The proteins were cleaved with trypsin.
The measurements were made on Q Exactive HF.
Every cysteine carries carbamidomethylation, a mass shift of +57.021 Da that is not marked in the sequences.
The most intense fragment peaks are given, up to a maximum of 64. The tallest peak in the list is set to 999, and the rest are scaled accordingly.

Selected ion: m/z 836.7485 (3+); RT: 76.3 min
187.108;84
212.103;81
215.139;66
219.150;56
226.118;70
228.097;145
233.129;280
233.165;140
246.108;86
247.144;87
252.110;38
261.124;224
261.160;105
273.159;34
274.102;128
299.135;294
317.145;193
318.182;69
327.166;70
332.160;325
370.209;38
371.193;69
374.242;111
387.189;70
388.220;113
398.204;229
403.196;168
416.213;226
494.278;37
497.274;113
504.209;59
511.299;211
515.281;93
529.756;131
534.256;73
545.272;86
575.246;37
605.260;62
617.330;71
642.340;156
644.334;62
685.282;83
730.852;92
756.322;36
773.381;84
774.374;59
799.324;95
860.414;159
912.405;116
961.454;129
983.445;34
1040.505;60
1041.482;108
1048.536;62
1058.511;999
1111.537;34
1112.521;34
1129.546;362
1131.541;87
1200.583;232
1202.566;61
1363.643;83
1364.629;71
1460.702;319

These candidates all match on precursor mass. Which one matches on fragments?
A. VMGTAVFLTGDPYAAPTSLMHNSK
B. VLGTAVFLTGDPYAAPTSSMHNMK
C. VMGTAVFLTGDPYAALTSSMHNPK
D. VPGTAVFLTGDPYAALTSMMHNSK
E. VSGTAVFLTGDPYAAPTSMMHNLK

E

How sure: near certain
Assigned peaks: {"y3": 374.24, "y4": 511.30, "y5": 642.34, "y6": 773.38, "y6^2": 387.19, "y7": 860.41, "y8": 961.45, "y9": 1058.51, "y9^2": 529.76, "y10": 1129.55, "y11": 1200.58, "y12": 1363.64, "y13": 1460.70, "y13^2": 730.85, "b2": 187.11, "b5": 416.21, "b6": 515.28, "b11": 1048.54, "y4-NH3": 494.28, "y9-H2O": 1040.51, "y9-NH3": 1041.48, "y10-H2O": 1111.54, "y10-NH3": 1112.52, "b3-H2O": 226.12, "b4-H2O": 327.17, "b5-H2O": 398.20, "b6-H2O": 497.27, "b7-H2O": 644.33, "a5": 388.22, "internal LT": 215.14, "internal VF-CO": 219.15, "internal SGT-H2O": 228.10, "internal PY-CO": 233.13, "internal FL-CO": 233.17, "internal SGT": 246.11, "internal VF": 247.14, "internal HN": 252.11, "internal PY": 261.12, "internal FL": 261.16, "internal TGD": 274.10, "internal SGTA": 317.15, "internal AVF": 318.18, "internal PYA": 332.16, "internal PYAA": 403.20, "internal PTSMMH": 685.28}